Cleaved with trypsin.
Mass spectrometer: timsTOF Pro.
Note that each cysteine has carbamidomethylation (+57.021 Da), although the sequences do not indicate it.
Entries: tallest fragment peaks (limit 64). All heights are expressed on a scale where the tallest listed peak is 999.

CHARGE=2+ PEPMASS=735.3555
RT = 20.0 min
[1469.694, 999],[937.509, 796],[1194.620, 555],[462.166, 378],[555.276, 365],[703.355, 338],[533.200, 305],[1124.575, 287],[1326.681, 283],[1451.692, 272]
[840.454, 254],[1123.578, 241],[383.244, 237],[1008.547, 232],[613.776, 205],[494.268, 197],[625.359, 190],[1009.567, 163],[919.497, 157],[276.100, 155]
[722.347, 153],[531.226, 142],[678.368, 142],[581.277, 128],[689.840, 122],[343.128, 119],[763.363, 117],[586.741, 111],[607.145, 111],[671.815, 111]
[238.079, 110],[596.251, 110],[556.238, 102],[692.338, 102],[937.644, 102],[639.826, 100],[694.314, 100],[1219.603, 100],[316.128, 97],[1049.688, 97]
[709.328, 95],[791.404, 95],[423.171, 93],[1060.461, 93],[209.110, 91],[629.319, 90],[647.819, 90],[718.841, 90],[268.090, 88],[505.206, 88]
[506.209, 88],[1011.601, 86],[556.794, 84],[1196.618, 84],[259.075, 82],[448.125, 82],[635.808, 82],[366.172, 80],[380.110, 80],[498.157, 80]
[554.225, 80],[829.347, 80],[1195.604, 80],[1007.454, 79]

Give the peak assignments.
- y3, 383.244
- y5, 625.359
- y7, 840.454
- y8, 937.509
- y9, 1008.547
- y10, 1123.578
- y11, 1194.620
- b2, 276.100
- b4, 462.166
- b5, 533.200
- y4-18, 494.268
- y8-18, 919.497
- b2-17, 259.075
- a5, 505.206
- precursor-64^2, 703.355
- int(PSQLE), 555.276
- int(PSQLEH), 692.338
- y10 M+1, 1124.575

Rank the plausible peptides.
1) M[Oxidation]QADAPSQLEHVK - high

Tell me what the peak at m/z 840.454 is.
m/z 840.454 is assigned as y7, that is, the last 7 residues (SQLEHVK), charge 1+.